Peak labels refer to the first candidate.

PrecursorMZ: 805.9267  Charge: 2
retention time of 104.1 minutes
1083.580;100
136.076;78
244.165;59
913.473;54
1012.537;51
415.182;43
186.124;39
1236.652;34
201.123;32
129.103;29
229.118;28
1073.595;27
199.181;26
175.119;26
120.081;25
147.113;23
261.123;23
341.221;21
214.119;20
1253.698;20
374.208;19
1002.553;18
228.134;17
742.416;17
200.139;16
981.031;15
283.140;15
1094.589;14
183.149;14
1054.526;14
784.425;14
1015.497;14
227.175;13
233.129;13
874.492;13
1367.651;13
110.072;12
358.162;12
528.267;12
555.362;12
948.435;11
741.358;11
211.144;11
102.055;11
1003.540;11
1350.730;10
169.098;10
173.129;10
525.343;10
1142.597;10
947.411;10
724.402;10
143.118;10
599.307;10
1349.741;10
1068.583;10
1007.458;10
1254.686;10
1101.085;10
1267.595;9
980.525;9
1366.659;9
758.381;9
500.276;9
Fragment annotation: 102.055: immonium E, 175.119: y1+, 201.123: a2+, 229.118: b2+, 283.140: int NPA, 341.221: int GIAV, 358.162: b3+, 415.182: b4+, 528.267: b5+, 555.362: y5+, 599.307: b6+, 784.425: y7+, 913.473: y8+, 1012.537: y9+, 1083.580: y10+, 1236.652: y12-NH3+, 1253.698: y12+
Ranking:
1. DLEGIAVEDNPALVR [almost certain, 99%]
Modified residues: none | Formula: C69H115N19O25 | Share of listed intensity explained: 38% | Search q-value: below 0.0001 | Measured neutral mass: 1609.839 Da

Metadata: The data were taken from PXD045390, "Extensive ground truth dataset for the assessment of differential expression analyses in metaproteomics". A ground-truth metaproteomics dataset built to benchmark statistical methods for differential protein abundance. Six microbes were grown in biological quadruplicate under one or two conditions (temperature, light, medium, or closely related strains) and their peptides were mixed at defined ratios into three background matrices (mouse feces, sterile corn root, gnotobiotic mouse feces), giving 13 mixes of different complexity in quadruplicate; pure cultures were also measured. The proteins were cleaved with trypsin. MS2 spectra: HCD, acquired on Orbitrap Exploris 480.